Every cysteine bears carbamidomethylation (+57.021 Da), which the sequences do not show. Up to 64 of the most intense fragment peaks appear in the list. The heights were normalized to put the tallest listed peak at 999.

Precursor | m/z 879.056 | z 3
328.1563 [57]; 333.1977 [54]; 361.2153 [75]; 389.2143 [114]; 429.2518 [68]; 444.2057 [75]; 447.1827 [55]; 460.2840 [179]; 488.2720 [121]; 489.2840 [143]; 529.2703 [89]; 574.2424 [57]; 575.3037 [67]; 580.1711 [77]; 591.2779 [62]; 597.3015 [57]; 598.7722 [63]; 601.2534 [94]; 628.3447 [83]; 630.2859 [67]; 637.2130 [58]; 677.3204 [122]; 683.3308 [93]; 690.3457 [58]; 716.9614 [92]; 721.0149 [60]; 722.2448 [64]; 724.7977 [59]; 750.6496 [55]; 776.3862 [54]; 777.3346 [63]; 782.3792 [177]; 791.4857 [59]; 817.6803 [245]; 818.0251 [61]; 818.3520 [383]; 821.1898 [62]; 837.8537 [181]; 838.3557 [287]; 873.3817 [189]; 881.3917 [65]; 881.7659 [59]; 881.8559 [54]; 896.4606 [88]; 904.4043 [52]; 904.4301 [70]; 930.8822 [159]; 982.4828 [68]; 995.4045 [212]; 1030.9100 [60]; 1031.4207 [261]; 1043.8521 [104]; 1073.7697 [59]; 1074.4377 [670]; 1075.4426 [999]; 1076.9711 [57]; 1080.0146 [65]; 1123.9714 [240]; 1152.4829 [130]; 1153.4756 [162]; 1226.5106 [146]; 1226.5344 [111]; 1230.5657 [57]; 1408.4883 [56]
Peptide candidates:
#1 AIFGVSAEDAPEDCYDINLENHR	90%
Monoisotopic mass: 2634.1656 Da | Explained intensity: 31% | Backbone bonds with an ion: 8 of 22 | Observed mass: 2634.146 Da | Order not shown by the fragments: A1-I2, S6-A7, D9-A10, P11-I17, N18-R23
Fragment assignments:
328.1563 [57] "unassigned"; 333.1977 [54] "unassigned"; 361.2153 [75] "unassigned"; 389.2143 [114] "b4"; 429.2518 [68] "unassigned"; 444.2057 [75] "unassigned"; 447.1827 [55] "unassigned"; 460.2840 [179] "unassigned"; 488.2720 [121] "unassigned"; 489.2840 [143] "unassigned"; 529.2703 [89] "unassigned"; 574.2424 [57] "unassigned"; 575.3037 [67] "unassigned"; 580.1711 [77] "unassigned"; 591.2779 [62] "unassigned"; 597.3015 [57] "unassigned"; 598.7722 [63] "unassigned"; 601.2534 [94] "unassigned"; 628.3447 [83] "b7-18"; 630.2859 [67] "unassigned"; 637.2130 [58] "unassigned"; 677.3204 [122] "unassigned"; 683.3308 [93] "unassigned"; 690.3457 [58] "unassigned"; 716.9614 [92] "unassigned"; 721.0149 [60] "unassigned"; 722.2448 [64] "unassigned"; 724.7977 [59] "unassigned"; 750.6496 [55] "unassigned"; 776.3862 [54] "unassigned"; 777.3346 [63] "unassigned"; 782.3792 [177] "y6"; 791.4857 [59] "unassigned"; 817.6803 [245] "y21(3+)"; 818.0251 [61] "unassigned"; 818.3520 [383] "unassigned"; 821.1898 [62] "unassigned"; 837.8537 [181] "y13(2+)"; 838.3557 [287] "y13(2+) isotope"; 873.3817 [189] "unassigned"; 881.3917 [65] "unassigned"; 881.7659 [59] "unassigned"; 881.8559 [54] "unassigned"; 896.4606 [88] "unassigned"; 904.4043 [52] "unassigned"; 904.4301 [70] "unassigned"; 930.8822 [159] "y15(2+)"; 982.4828 [68] "unassigned"; 995.4045 [212] "y16(2+)"; 1030.9100 [60] "unassigned"; 1031.4207 [261] "unassigned"; 1043.8521 [104] "unassigned"; 1073.7697 [59] "unassigned"; 1074.4377 [670] "y18(2+)"; 1075.4426 [999] "unassigned"; 1076.9711 [57] "unassigned"; 1080.0146 [65] "unassigned"; 1123.9714 [240] "y19(2+)"; 1152.4829 [130] "y20(2+)"; 1153.4756 [162] "unassigned"; 1226.5106 [146] "unassigned"; 1226.5344 [111] "unassigned"; 1230.5657 [57] "unassigned"; 1408.4883 [56] "unassigned"

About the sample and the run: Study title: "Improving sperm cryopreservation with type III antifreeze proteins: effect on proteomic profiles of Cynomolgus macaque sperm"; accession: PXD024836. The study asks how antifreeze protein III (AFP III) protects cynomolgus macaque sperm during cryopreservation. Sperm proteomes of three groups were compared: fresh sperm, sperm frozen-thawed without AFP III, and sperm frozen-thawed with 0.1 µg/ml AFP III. The proteins were cleaved with trypsin. Data acquired on timsTOF Pro.